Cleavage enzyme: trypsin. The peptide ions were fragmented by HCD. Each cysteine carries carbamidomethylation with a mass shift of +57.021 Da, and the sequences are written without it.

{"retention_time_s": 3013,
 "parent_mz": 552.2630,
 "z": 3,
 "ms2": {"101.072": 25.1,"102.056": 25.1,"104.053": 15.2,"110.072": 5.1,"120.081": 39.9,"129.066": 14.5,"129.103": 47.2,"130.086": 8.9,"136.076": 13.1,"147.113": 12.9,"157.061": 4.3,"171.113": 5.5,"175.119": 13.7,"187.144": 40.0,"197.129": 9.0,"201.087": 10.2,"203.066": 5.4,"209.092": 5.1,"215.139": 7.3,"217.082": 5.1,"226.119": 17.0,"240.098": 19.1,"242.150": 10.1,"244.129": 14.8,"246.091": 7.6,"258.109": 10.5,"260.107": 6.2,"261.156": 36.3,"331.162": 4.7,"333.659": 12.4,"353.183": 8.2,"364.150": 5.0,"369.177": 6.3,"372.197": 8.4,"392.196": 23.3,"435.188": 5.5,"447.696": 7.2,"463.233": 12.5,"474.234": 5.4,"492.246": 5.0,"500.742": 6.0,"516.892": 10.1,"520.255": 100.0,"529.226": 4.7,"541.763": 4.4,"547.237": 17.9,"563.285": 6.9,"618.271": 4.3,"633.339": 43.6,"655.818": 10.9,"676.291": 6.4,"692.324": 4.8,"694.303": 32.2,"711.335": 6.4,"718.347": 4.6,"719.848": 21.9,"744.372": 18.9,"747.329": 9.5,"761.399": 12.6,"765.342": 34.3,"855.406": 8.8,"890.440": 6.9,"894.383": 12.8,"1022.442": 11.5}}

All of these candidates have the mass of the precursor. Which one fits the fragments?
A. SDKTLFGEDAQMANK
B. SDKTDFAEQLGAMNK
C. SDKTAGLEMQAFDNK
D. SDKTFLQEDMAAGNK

Answer: B

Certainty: 99%
Annotation:
520.255: y5
129.103: y1-18
633.339: y6
120.081: Imm-F
261.156: y2
765.342: b7
694.303: b6
101.072: Imm-Q
102.056: Imm-E
392.196: y3
240.098: int EQ-18
744.372: y7-17
547.237: b5
104.053: Imm-M
244.129: y2-17
129.066: int GA
147.113: y1
894.383: b8
761.399: y7
463.233: y4
1022.442: b9
258.109: int EQ
201.087: int AE
242.150: int QL
747.329: b7-18
130.086: y1-17
246.091: int MN
447.696: b8^2
890.440: y8
676.291: b6-18
260.107: int GAM
171.113: int LG
435.188: int TDFA
203.066: b2
217.082: int TD
492.246: int KTDF
364.150: int TDF
529.226: b5-18
331.162: b3
718.347: y13-17^2